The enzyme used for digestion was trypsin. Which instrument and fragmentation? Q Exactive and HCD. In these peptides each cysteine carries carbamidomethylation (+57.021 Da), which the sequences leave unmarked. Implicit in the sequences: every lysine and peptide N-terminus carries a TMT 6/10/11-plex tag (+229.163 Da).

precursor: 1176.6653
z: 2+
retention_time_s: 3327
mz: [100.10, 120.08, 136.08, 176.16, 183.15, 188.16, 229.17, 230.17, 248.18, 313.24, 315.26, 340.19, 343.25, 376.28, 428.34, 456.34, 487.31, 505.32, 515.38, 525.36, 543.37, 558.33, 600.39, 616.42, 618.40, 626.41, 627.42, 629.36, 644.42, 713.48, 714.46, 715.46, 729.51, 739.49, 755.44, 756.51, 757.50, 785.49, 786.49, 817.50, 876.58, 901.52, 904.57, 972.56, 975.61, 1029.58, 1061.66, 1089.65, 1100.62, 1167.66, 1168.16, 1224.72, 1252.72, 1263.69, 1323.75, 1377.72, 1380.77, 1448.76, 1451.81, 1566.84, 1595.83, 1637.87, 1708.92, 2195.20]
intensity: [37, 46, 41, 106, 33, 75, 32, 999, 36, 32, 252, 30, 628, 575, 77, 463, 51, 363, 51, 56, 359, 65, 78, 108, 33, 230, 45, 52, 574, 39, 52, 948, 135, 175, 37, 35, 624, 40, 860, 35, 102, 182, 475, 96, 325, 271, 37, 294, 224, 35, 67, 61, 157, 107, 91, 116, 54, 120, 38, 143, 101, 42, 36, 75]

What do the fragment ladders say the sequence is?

The precursor ion (m/z 1176.6653, charge 2+) has a neutral mass of 2351.316 Da.

Stepping through the y ions from the C-terminus, beginning from water plus a proton (19.018):
y1 376.28: +357.26 = K(+229.16)
y2 505.32: +129.04 = E
y3 618.40: +113.08 = L/I
y4 715.46: +97.06 = P
y5 786.49: +71.03 = A
y6 901.52: +115.03 = D
y7 972.56: +71.04 = A
y8 1029.58: +57.02 = G
y9 1100.62: +71.04 = A
y10 1263.69: +163.07 = Y
y11 1377.72: +114.03 = N
y12 1448.76: +71.04 = A
y13 1595.83: +147.07 = F
y14 1708.92: +113.09 = L/I
Going from the last y ion to the whole peptide (MH+): 643.40 = a stretch of undetermined residues

We read the b series from the N-terminus, starting from a proton (1.007):
b1 343.25: +342.24 = L/I with the terminal +229.16
b2 456.34: +113.09 = L/I
b3 543.37: +87.03 = S
b4 644.42: +101.05 = T
b5 757.50: +113.08 = L/I
b6 904.57: +147.07 = F
b7 975.61: +71.04 = A
b8 1089.65: +114.04 = N
b9 1252.72: +163.07 = Y
b10 1323.75: +71.03 = A
b11 1380.77: +57.02 = G
b12 1451.81: +71.04 = A
b13 1566.84: +115.03 = D
b14 1637.87: +71.03 = A

Record: peptide LLSTLFANYAGADAPIEK, matched; mass 2351.314 Da, calculated. Note that the steps do not separate L from I.

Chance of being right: 99%
Assigned peaks:
ion	m/z
tag ion	230.17
y4	715.46
y5	786.49
b1	343.25
b5	757.50
y1	376.28
b4	644.42
b6	904.57
b2	456.34
y2	505.32
b3	543.37
b7	975.61
b8	1089.65
y8	1029.58
a1	315.26
b4-H2O	626.41
y9	1100.62
y6	901.52
b5-H2O	739.49
b9	1252.72
b13	1566.84
a5	729.51
y12	1448.76
y11	1377.72
a4	616.42
y10	1263.69
a6	876.58
y13	1595.83
y7	972.56
b10	1323.75
y3-H2O	600.39
a2	428.34
prec-NH3^2	1168.16
a9	1224.72
b3-H2O	525.36
b11	1380.77
a3	515.38
y2-H2O	487.31
F immonium	120.08
b14	1637.87
Y immonium	136.08
b12	1451.81
a8	1061.66
y14	1708.92
prec-H2O^2	1167.66
y3	618.40
internal-PIE	340.19